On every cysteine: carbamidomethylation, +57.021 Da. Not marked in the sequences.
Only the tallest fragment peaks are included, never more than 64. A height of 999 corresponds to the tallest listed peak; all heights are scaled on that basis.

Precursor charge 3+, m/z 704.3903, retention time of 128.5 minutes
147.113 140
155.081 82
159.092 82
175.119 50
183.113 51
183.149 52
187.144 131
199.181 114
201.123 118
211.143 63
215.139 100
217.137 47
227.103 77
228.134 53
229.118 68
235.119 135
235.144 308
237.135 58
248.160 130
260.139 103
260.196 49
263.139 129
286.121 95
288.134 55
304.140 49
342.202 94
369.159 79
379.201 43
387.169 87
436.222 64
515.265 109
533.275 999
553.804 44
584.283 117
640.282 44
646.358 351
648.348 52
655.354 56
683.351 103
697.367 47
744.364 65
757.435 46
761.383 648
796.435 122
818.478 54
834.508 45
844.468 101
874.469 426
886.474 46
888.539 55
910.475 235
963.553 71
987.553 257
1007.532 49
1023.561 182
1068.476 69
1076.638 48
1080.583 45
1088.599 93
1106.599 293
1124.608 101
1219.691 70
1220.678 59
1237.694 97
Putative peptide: VYSPHVLNLTLIDLPGMTK 0.99
Chemical formula: C97H159N23O27S | Monoisotopic mass: 2110.1496 Da | Precursor error: -0.3 ppm | Explained intensity: 80% | Cleavages seen: 15 of 18 | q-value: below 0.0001 | Protein: Dynamin-2 (dnm2a, A0A8C4EHB9) | Location: 189-207 | Residues the ladder does not order: V1-Y2, S3-H5
Annotation: 147.113 y1 | 155.081 PG internal | 183.149 LP-CO internal | 187.144 LT-CO internal | 201.123 ID-CO internal | 211.143 LP internal | 215.139 LT internal | 228.134 LN internal | 229.118 ID internal | 235.119 PH internal | 235.144 a2 | 237.135 HV internal | 248.160 y2 | 263.139 b2 | 286.121 PGM internal | 342.202 LID internal | 379.201 y3 | 387.169 PGMT internal | 436.222 y4 | 515.265 y5-H2O | 533.275 y5 | 553.804 b10-H2O²⁺ | 584.283 b5 | 646.358 y6 | 655.354 a6 | 683.351 b6 | 744.364 y7-NH3 | 761.383 y7 | 796.435 b7 | 874.469 y8 | 910.475 b8 | 987.553 y9 | 1023.561 b9 | 1088.599 y10 | 1106.599 b10-H2O | 1124.608 b10 | 1219.691 b11-H2O | 1237.694 b11

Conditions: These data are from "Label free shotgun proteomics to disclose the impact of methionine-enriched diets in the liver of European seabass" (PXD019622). Material from Dicentrarchus labrax was analysed. Recorded for this sample: material: liver; time: 85 days of feeding. Protease for the digest: trypsin. Instrument | Q Exactive.